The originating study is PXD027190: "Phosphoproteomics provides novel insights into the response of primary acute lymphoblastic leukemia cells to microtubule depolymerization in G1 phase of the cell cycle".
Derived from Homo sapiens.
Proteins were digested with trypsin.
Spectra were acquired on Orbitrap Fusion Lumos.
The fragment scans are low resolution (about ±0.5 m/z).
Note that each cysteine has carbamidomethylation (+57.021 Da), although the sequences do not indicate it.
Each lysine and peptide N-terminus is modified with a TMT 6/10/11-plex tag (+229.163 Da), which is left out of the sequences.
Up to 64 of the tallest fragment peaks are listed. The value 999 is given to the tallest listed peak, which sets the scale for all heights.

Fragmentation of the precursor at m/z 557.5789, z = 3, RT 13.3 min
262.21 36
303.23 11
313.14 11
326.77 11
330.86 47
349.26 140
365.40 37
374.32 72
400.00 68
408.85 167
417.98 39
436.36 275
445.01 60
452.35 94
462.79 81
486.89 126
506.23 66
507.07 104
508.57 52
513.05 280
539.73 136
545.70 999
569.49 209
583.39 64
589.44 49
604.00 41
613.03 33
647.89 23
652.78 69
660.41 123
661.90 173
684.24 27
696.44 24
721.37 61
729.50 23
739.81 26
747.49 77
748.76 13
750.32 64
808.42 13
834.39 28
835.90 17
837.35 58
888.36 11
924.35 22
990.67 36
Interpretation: QSSGASSSS[Phospho]FSSSR (low); alternatively QSSGASSS[Phospho]SFSSSR (very low); alternatively QSSGASSSSFS[Phospho]SSR (very low)
These differ only in where the modification sits.
Precursor neutral mass: 1669.715 Da
Explained peaks under the best match:
262.21 36 y2
303.23 11 n/a
313.14 11 n/a
326.77 11 n/a
330.86 47 n/a
349.26 140 y3
365.40 37 n/a
374.32 72 n/a
400.00 68 n/a
408.85 167 b7-H2O++
417.98 39 b7++
436.36 275 y4
445.01 60 n/a
452.35 94 b8-H2O++
462.79 81 y8++
486.89 126 n/a
506.23 66 y9++
507.07 104 n/a
508.57 52 n/a
513.05 280 n/a
539.73 136 n/a
545.70 999 n/a
569.49 209 b10-H3PO4++
583.39 64 y5
589.44 49 b4
604.00 41 n/a
613.03 33 b11-H3PO4++
647.89 23 n/a
652.78 69 n/a
660.41 123 b5
661.90 173 b11++
684.24 27 n/a
696.44 24 b12-H2O++
721.37 61 n/a
729.50 23 b6-H2O
739.81 26 n/a
747.49 77 b6
748.76 13 n/a
750.32 64 y6
808.42 13 n/a
834.39 28 b7
835.90 17 n/a
837.35 58 y7
888.36 11 n/a
924.35 22 y8
990.67 36 b9-H3PO4